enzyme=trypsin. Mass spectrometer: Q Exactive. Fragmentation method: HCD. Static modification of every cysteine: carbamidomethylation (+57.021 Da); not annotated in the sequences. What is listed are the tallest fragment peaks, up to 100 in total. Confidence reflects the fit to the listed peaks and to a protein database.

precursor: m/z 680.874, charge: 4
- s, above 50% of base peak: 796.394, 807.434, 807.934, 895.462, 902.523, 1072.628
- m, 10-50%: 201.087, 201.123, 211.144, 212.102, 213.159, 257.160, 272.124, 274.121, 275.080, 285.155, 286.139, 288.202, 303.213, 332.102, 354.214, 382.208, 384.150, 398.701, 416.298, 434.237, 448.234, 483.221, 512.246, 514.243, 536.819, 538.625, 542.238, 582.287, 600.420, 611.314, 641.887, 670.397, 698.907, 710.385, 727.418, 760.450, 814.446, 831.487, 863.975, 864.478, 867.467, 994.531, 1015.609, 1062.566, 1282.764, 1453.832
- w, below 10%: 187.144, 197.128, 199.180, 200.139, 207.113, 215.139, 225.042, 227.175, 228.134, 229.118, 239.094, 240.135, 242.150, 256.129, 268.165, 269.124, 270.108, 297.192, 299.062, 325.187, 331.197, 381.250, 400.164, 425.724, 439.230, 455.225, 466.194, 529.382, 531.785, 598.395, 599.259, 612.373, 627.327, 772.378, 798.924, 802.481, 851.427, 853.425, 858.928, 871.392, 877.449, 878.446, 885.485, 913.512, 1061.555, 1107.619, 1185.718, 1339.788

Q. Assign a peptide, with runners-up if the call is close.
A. GGGIKPGDNVVICGGGPIGIAACAILKR (confident, 99%)

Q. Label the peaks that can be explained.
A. IL-CO internal = 199.180; y3-NH3++ = 200.139; PI internal = 211.144; GGP internal = 212.102; VI internal = 213.159; IL internal = 227.175; GGI internal = 228.134; GIA internal = 242.150; a4 = 257.160; GPI internal = 268.165; GGGP internal = 269.124; PGD internal = 270.108; IC internal = 274.121; CGG internal = 275.080; b4 = 285.155; y2 = 303.213; GGPI internal = 325.187; CGGG internal = 332.102; PIGI internal = 381.250; PGDN internal = 384.150; b9++ = 398.701; y3 = 416.298; b10-H2O++ = 439.230; b10++ = 448.234; PGDNV internal = 483.221; y4 = 529.382; y10++ = 536.819; y16+++ = 538.625; PGDNVV internal = 582.287; y5 = 600.420; y12++ = 641.887; y13++ = 670.397; y14++ = 698.907; y15++ = 727.418; y6 = 760.450; b9 = 796.394; y16-NH3++ = 798.924; y16++ = 807.434; y16++ iso1 = 807.934; y7 = 831.487; y17++ = 863.975; y17++ iso1 = 864.478; a10 = 867.467; b10-H2O = 877.449; b10 = 895.462; y8 = 902.523; y18++ = 913.512; b11 = 994.531; y9 = 1015.609; y10 = 1072.628; b12 = 1107.619; y11 = 1185.718; y12 = 1282.764; y13 = 1339.788; y15 = 1453.832